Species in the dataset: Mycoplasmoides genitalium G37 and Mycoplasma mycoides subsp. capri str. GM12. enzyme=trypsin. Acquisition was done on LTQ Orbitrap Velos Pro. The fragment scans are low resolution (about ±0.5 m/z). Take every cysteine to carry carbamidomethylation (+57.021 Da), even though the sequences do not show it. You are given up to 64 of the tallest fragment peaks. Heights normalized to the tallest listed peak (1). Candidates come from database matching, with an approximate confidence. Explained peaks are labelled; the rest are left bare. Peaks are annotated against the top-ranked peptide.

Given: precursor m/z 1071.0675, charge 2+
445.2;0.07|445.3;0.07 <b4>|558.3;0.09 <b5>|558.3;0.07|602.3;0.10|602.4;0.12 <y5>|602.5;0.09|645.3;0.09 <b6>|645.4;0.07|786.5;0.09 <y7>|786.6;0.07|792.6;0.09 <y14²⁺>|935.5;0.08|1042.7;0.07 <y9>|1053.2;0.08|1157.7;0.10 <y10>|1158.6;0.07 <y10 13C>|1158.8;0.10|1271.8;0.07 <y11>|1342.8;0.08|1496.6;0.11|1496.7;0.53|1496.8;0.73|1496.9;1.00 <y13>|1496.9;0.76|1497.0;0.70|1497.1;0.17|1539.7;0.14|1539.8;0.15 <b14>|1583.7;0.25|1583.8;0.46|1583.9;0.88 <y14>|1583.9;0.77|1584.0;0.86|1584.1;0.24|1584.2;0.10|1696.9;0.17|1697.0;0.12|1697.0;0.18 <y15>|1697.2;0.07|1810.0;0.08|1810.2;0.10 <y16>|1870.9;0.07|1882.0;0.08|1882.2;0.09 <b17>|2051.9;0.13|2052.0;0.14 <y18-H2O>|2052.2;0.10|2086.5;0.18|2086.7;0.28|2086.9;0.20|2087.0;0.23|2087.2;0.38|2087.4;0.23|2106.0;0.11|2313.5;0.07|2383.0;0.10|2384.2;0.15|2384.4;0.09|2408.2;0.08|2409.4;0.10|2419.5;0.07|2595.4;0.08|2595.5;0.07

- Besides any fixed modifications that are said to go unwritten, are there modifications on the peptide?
  No, none.

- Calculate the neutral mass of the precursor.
  Subtract 1.00728 from the m/z and multiply the result by 2: 2140.120 Da.

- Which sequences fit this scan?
  1. AEMIISPQNDQQAITQLIK: 0.99

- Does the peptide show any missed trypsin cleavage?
  Missed sites: 0.

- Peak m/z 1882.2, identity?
  m/z 1882.2 is labelled b17, which refers to the first 17 residues (AEMIISPQNDQQAITQL), charge 1+.

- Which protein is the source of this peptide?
  Protein translocase subunit SecA (secA, Q6MUE3, Mycoplasma mycoides), residues 847 to 865.